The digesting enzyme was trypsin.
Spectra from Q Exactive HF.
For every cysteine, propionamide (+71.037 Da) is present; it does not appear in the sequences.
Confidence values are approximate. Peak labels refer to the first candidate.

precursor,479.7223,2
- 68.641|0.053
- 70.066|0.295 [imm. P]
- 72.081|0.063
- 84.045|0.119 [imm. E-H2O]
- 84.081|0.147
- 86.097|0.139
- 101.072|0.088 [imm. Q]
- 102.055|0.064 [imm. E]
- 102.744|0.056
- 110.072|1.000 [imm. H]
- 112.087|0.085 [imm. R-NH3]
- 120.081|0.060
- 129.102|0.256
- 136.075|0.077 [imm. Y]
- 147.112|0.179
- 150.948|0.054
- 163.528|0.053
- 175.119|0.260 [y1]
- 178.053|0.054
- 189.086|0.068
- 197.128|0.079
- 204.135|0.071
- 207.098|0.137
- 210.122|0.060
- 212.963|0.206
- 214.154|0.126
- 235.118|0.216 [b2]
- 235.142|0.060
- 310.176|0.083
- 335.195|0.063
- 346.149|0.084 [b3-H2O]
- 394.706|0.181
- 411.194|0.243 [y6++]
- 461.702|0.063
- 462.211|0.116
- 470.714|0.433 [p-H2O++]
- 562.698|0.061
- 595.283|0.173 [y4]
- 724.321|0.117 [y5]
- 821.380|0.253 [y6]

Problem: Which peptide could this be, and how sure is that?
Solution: HPEYQER
Assignment confidence: 95%

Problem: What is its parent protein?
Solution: Phylloquinone omega-hydroxylase CYP4F2-like (LOC507615, A0AAA9S7M4), residues 387 to 393; the same sequence is also encoded elsewhere (other genes: 6).

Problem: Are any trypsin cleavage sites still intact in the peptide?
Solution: None present.

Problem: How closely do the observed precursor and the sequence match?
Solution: The calculated m/z equals 479.7225; accordingly, the error equals -0.4 ppm.

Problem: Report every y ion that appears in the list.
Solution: y1, y4, y5 and y6.